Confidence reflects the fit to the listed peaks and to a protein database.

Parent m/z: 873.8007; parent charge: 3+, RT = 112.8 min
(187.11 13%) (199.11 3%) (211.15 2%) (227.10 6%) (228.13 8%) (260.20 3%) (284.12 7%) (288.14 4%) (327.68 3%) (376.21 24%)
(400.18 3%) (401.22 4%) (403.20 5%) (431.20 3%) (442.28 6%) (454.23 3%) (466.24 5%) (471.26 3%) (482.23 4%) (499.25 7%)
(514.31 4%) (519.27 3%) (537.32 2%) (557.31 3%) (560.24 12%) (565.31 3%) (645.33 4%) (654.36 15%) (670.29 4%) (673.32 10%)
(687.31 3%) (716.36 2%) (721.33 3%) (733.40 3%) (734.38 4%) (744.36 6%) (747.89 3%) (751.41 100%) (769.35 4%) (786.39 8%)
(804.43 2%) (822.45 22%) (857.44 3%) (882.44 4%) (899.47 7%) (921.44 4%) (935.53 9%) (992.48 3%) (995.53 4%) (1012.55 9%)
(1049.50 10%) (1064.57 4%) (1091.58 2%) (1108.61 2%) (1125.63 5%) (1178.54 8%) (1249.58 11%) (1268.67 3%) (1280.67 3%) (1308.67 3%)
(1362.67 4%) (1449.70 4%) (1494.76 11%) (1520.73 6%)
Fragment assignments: 187.11 y(2); 442.28 y(4); 557.31 y(5); 654.36 y(6); 327.68 y(6) 2+; 751.41 y(7); 376.21 y(7) 2+; 822.45 y(8); 935.53 y(9); 1064.57 y(10); 1268.67 y(12); 1494.76 y(14); 747.89 y(14) 2+; 804.43 y(15) 2+; 400.18 b(4); 499.25 b(5); 687.31 b(7); 786.39 b(8); 899.47 b(9); 1012.55 b(10); 1125.63 b(11); 733.40 y(7)-H2O; 734.38 y(7)-NH3; 482.23 b(5)-NH3; 670.29 b(7)-NH3; 769.35 b(8)-NH3; 882.44 b(9)-NH3; 995.53 b(10)-NH3; 1108.61 b(11)-NH3; 471.26 a(5); 199.11 PE-CO internal; 211.15 LP internal; 227.10 PE internal; 228.13 LN internal; 284.12 PEG internal; 288.14 VGM internal; 401.22 GMVL internal; 431.20 PEGF internal; 466.24 PPDR internal; 560.24 PEGFE internal; 565.31 PPDRV internal; 673.32 PEGFEL internal
Match: GDLNVGMVLILPEGFELAPPDRVPA
Confidence: 0.99
Backbone bonds with an ion: 16 of 24
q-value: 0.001
Source protein: Cytochrome f (petA, P23577)
Residues: 98-122
Organism: Chlamydomonas reinhardtii
Neutral mass: 2618.380 Da
Stretches of unproven order: G1-N4, G6-M7, P12-E13, G14-F15, R22-V23, P24-A25

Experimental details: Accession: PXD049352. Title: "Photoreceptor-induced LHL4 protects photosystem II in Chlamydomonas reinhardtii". The sample was taken from Chlamydomonas reinhardtii. Protease: trypsin. Spectrometer: Orbitrap Exploris 480.